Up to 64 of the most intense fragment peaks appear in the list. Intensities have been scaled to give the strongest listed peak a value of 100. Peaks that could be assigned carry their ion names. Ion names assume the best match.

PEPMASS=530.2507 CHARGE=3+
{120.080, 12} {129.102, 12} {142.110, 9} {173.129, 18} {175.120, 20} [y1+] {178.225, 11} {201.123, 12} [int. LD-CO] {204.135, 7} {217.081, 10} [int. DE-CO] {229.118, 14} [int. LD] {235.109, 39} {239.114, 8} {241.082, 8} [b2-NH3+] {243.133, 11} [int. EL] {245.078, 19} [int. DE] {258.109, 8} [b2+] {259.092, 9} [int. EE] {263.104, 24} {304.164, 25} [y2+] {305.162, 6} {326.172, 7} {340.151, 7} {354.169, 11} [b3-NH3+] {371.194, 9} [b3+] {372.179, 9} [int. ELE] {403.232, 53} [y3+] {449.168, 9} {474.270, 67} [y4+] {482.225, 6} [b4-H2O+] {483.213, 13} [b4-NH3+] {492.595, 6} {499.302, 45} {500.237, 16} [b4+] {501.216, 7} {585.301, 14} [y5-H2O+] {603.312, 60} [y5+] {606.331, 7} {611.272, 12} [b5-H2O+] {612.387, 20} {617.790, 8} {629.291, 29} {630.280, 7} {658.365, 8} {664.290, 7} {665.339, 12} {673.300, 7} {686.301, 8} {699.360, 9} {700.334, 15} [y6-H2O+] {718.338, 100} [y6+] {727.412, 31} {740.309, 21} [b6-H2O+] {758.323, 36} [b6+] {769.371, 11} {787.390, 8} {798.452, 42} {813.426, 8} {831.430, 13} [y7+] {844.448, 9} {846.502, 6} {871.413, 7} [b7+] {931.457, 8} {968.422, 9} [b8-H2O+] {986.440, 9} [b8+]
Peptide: QELEEELDEAVER
Confidence: high
PTMs: none
Explained intensity: 57%
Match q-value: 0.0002
From protein: Neuroendocrine convertase 2 (Pcsk2, P21661)
Organism: Mus musculus
Precursor neutral mass: 1587.730 Da
Order not fixed by the main ion series: Q1-E2
Further peaks fit a co-eluting peptide: DFADIPNLR [z=2] - b2+ 263.104, b4+ 449.168, y4+ 499.302, y5+ 612.387, y6+ 727.412, y7+ 798.452

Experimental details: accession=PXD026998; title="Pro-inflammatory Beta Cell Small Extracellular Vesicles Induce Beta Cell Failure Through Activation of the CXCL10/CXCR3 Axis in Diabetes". Material from Mus musculus was analysed. Sample details: strain: MIN6; material: small extracellular vesicles from beta cells. Proteins were subjected to digestion with trypsin. Fragmentation by HCD; spectra measured on Orbitrap Fusion Lumos.